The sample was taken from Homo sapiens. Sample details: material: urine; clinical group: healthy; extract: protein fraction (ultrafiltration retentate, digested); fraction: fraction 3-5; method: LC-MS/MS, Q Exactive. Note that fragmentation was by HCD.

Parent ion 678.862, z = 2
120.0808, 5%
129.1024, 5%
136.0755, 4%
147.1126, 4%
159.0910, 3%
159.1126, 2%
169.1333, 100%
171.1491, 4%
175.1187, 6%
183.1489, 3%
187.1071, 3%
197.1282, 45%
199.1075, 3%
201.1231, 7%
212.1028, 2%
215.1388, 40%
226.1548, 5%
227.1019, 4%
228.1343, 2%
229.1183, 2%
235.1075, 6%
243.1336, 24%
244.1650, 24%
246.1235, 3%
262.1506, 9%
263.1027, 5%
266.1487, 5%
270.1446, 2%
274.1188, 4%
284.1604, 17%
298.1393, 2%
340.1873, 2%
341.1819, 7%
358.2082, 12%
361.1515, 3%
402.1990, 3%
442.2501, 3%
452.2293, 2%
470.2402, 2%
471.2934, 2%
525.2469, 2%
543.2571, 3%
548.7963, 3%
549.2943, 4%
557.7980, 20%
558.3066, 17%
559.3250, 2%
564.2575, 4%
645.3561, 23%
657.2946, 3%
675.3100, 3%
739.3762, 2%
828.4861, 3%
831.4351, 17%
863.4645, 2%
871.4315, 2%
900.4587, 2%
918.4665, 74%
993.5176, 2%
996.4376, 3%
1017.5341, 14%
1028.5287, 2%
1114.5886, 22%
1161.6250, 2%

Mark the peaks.
y1 (147.1126), y2 (244.1650), y3 (358.2082), y4 (471.2934), y6 (645.3561), y7 (831.4351), y8 (918.4665), y9 (1017.5341), y10 (1114.5886), y10++ (557.7980), b2 (243.1336), b3 (340.1873), y1-H2O (129.1024), y2-H2O (226.1548), y3-NH3 (341.1819), y8-H2O (900.4587), y10-H2O++ (548.7963), a2 (215.1388), int VS-CO (159.1126), int PV-CO (169.1333), int VS (187.1071), int PV (197.1282), int EP-CO (199.1075), int SL (201.1231), int NP (212.1028), int EP (227.1019), int LN (228.1343), int SW-CO (246.1235), int PVS-H2O (266.1487), int SW (274.1188), int PVS (284.1604), int SWS (361.1515), int SSLN (402.1990), int PVSW (470.2402), W immonium (159.0910), y10-H2O++ M+1 (549.2943)

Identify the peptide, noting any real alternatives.
LEPVSWSSLNPK
Probability: 99%
Could also be: -

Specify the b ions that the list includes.
b2 and b3.

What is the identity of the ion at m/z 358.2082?
The peak at m/z 358.2082 is y3: the last 3 residues (NPK), charge 1+.

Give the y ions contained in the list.
y1, y2, y3, y4, y6, y7, y8, y9 and y10.